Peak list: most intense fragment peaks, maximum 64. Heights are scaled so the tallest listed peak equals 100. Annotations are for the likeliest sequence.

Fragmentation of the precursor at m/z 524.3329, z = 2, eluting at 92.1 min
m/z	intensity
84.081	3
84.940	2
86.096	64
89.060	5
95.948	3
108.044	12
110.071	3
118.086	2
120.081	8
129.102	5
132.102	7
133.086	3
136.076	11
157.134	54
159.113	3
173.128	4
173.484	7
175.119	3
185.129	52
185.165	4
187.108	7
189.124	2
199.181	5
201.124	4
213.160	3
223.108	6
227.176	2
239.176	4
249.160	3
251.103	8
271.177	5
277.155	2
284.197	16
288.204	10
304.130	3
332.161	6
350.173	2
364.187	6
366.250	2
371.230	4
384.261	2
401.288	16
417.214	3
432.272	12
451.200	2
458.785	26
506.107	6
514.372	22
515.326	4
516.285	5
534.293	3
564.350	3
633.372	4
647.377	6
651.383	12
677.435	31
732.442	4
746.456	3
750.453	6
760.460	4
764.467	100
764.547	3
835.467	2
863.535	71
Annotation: 86.096 L/I immonium | 132.102 y1 | 136.076 Y immonium | 157.134 a2 | 159.113 int VS-CO | 185.129 b2 | 185.165 int LV-CO | 187.108 int VS | 199.181 int LI-CO | 213.160 int LV | 223.108 int SY-CO | 227.176 int LI | 249.160 int YL-CO | 251.103 int SY | 271.177 y2-NH3 | 277.155 int YL | 284.197 b3 | 288.204 y2 | 332.161 int VSY-H2O | 350.173 int VSY | 364.187 int SYL | 371.230 b4 | 384.261 y3-NH3 | 401.288 y3 | 432.272 y7++ | 458.785 b8++ | 514.372 y4 | 515.326 precursor-H2O++ | 516.285 b5-H2O | 534.293 b5 | 647.377 b6 | 677.435 y5 | 746.456 y6-H2O | 760.460 b7 | 764.467 y6 | 863.535 y7
Candidates:
- ALVSYLIRL	99%
Modified residues: none; Mass error: +2.3 ppm; Intensity explained: 83%; Protein: E3 ubiquitin-protein ligase RNF213 (RNF213, Q63HN8); Location: 4882-4890; Observed mass: 1046.651 Da; Order not fixed by the main ion series: A1-L2

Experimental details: Material from Homo sapiens was analysed. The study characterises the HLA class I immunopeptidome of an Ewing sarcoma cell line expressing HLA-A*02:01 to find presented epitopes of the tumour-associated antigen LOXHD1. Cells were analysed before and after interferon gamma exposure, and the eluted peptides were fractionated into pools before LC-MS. Conditions of this sample: run type: fraction series; strain: SK-N-MC expressing HLA-A*02:01; material: cells; health: Ewing sarcoma; treatment: interferon gamma; dose: 100 IU/mL; time: 24 h; extract: HLA class I peptides (bb7.2 immunoprecipitation); fraction: 2. No protease was added before measurement. MS instrument: Orbitrap Fusion | fragmentation: HCD.